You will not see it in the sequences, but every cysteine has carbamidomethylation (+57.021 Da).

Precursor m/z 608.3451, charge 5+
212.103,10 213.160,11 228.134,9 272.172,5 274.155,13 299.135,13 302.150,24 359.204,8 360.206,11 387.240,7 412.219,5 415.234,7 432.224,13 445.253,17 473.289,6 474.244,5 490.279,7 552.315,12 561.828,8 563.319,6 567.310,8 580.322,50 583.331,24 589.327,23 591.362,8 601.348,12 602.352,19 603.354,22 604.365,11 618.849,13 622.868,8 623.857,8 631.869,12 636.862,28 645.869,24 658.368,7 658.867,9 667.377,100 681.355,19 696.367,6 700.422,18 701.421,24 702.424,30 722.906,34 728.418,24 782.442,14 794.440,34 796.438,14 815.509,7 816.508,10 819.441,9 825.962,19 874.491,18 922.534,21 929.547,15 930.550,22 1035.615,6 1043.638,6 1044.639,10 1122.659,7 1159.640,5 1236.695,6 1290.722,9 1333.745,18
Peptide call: VILHQHPPGPTIPGFLPNSLKLETYLR
Est. probability: 99%
Runners-up: none
PTMs: none
Precursor error: -0.7 ppm
Share of listed intensity explained: 68%
Protein's organism: Nematostella vectensis
Precursor neutral mass: 3036.689 Da
Order not fixed by the main ion series: V1-I2, L3-Q5, P10-T11, L20-K21, T24-R27
Assignments:
552.315 → y_4
681.355 → y_5
794.440 → y_6
1035.615 → y_8
1122.659 → y_9
561.828 → y_9²⁺
1236.695 → y_10
618.849 → y_10²⁺
1333.745 → y_11
667.377 → y_11²⁺
445.253 → y_11³⁺
825.962 → y_14²⁺
874.491 → y_15²⁺
583.331 → y_15³⁺
213.160 → b_2
591.362 → b_5
728.418 → b_6
922.534 → b_8
490.279 → b_9²⁺
589.327 → b_11²⁺
1290.722 → b_12
645.869 → b_12²⁺
722.906 → b_14²⁺
796.438 → b_15²⁺
601.348 → b_17³⁺
658.368 → y_11-H2O²⁺
658.867 → y_11-NH3²⁺
1159.640 → b_11-H2O
580.322 → b_11-H2O²⁺
636.862 → b_12-H2O²⁺
700.422 → a_6
212.103 → PN internal
299.135 → PNS internal
302.150 → PGF internal
412.219 → LPNS internal
415.234 → IPGF internal
563.319 → PPGPTI internal

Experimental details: This sample is of Nematostella vectensis origin. Digestion protease: trypsin. Fragment spectra were generated by HCD and measured on Q Exactive.